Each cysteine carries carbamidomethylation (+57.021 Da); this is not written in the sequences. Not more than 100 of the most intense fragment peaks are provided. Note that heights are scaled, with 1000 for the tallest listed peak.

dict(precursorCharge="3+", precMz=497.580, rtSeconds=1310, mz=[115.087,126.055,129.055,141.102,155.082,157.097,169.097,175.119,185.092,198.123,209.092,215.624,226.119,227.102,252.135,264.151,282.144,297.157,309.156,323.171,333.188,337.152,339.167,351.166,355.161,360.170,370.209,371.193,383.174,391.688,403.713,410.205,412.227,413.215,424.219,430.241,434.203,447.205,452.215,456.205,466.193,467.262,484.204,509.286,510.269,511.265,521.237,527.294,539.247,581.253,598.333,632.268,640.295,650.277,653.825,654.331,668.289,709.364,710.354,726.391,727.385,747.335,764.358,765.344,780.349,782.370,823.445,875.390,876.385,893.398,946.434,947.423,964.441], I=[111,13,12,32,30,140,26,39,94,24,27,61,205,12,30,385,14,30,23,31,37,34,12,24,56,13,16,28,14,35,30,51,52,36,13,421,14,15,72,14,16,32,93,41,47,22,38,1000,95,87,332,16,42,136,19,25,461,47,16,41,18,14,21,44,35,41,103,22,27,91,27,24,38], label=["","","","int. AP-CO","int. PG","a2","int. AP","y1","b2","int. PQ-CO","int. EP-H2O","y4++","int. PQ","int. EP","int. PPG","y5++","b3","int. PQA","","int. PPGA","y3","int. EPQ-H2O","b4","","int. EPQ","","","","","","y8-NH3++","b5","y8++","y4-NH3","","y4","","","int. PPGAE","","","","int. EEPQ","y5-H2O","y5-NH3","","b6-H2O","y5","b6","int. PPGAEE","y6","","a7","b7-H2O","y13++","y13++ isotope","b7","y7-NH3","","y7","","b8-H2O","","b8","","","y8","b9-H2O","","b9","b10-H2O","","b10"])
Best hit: SPPGAEEPQAPPASR
Probability correct: 98%
Not ruled out: n/a
PTMs: none; Elemental formula: C63H99N19O23; Monoisotopic mass: 1489.7161 Da; Backbone bonds with an ion: 12 of 14

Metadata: Organism of origin: Homo sapiens. The peptides come from proteins digested with trypsin. Tandem mass spectra were obtained by HCD.